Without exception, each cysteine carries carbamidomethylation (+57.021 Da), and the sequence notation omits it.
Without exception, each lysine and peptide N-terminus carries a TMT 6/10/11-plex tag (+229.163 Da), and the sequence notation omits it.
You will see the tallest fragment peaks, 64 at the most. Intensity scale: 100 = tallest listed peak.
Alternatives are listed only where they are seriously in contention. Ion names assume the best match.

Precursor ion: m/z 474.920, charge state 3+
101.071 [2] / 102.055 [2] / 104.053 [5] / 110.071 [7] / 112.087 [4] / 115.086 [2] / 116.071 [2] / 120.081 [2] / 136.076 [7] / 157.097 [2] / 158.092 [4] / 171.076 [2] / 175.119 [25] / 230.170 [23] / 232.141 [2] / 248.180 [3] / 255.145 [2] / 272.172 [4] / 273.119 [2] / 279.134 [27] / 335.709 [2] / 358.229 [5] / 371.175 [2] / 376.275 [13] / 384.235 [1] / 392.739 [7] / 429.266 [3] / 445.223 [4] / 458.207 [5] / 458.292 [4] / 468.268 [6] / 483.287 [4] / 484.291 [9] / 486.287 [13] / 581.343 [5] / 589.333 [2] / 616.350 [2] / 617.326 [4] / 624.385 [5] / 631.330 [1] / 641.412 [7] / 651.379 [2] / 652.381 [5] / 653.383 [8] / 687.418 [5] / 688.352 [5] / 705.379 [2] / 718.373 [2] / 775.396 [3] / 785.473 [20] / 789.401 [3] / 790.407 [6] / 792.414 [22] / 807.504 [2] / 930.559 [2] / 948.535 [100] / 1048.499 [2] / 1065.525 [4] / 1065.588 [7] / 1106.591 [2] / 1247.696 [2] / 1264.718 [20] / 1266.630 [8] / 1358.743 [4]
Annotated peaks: 175.12 (y1 +R), 272.17 (y2 +P), 705.38 (y6), 1065.53 (y10), 358.23 (b1 +Q), 429.27 (b2 +A), 486.29 (b3 +G), 617.33 (b4 +M), 718.37 (b5 +T), 775.40 (b6 +G), 158.09 (y1-NH3), 255.15 (y2-NH3), 631.33 (y5-NH3), 688.35 (y6-NH3), 789.40 (y7-NH3), 1048.50 (y10-NH3), 458.29 (a3), 589.33 (a4), 101.07 (imm Q), 104.05 (imm M), 112.09 (imm R-NH3), 136.08 (imm Y), 230.17 (intact tag)
Likeliest peptide: QAGMTGYGRPR
Conf.: 99%
Mods: only the fixed ones; Molecular formula: C57[13C]4H100N19[15N]O17S; Cleavages seen: 8 of 10; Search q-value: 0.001; Protein: Transgelin (TAGLN, Q01995); Position in protein: 187-197; Species: Homo sapiens; Precursor neutral mass: 1421.738 Da

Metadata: The sample analysed here came from Homo sapiens. Recorded for this sample: material: esophageal biopsy; multiplexed: Barrett's esophagus, paired adjacent normal and non-Barrett's control biopsies. Proteins were digested with trypsin. These spectra were measured on Q Exactive HF-X. These are deconvoluted peaks, so an ion of higher charge, the precursor included, can appear at its 1+ m/z.